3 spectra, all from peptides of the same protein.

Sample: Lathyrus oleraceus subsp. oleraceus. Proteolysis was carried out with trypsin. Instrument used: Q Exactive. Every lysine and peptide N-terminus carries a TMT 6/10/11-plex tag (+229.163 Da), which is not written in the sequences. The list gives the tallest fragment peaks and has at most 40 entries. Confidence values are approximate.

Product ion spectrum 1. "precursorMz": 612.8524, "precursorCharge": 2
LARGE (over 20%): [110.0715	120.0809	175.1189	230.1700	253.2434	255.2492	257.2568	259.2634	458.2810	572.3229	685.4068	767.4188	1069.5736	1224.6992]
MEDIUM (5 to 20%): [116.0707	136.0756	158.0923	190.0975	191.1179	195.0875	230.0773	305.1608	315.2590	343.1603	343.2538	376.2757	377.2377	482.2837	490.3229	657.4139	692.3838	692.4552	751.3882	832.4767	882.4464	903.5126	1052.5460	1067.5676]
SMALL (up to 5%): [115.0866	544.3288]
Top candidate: IDNIFAFR
Confidence in the match: 99%
Peaks accounted for: 120.0809 is imm(F) | 230.1700 is whole tag | 175.1189 is y1 | 572.3229 is b3 | 767.4188 is y6 | 685.4068 is b4 | 1224.6992 is precursor | 458.2810 is b2 | 657.4139 is a4 | 343.2538 is b1 | 158.0923 is y1-NH3 | 882.4464 is y7 | 832.4767 is b5 | 305.1608 is y2-NH3 | 343.1603 is DNI internal | 315.2590 is a1 | 903.5126 is b6 | 544.3288 is a3

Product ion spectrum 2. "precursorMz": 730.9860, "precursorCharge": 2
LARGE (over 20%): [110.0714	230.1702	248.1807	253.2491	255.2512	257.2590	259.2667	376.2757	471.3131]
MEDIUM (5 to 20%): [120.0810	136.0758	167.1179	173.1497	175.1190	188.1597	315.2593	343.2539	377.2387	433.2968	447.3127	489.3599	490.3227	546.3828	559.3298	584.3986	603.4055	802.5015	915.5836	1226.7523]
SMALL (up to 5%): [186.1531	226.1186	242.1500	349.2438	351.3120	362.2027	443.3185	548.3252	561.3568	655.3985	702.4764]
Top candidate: LQLFALVAK
Confidence in the match: 99%
Peaks accounted for: 230.1702 is whole tag | 471.3131 is b2 | 376.2757 is y1 | 120.0810 is imm(F) | 343.2539 is b1 | 802.5015 is b5 | 447.3127 is y2 | 915.5836 is b6 | 315.2593 is a1 | 584.3986 is b3 | 546.3828 is y3 | 443.3185 is a2

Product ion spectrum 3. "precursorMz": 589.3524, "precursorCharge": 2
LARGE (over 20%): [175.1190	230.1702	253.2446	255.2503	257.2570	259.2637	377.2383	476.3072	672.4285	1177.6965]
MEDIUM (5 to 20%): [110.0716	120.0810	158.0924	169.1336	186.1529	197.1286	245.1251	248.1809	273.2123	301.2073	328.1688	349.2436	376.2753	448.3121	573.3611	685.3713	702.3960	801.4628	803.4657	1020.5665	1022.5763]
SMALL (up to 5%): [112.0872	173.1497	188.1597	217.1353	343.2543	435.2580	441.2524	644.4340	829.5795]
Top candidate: FVPVMLSR
Confidence in the match: 99%
Peaks accounted for: 230.1702 is whole tag | 476.3072 is b2 | 377.2383 is b1 | 1177.6965 is precursor | 672.4285 is b4 | 175.1190 is y1 | 702.3960 is y6 | 328.1688 is PVM internal | 349.2436 is a1 | 120.0810 is imm(F) | 803.4657 is b5 | 158.0924 is y1-NH3 | 245.1251 is y2-NH3 | 448.3121 is a2 | 573.3611 is b3 | 685.3713 is y6-NH3 | 801.4628 is y7 | 644.4340 is a4 | 112.0872 is imm(R-NH3) | 441.2524 is PVML internal

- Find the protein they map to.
  Insulin-degrading enzyme-like 1 (KIW84_032490, A0A9D4XV03, Pisum sativum).

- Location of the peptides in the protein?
  FVPVMLSR (670-677), LQLFALVAK (767-775), IDNIFAFR (939-946).

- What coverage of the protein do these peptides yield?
  The coverage comes to 25 of 964 residues, or 3%.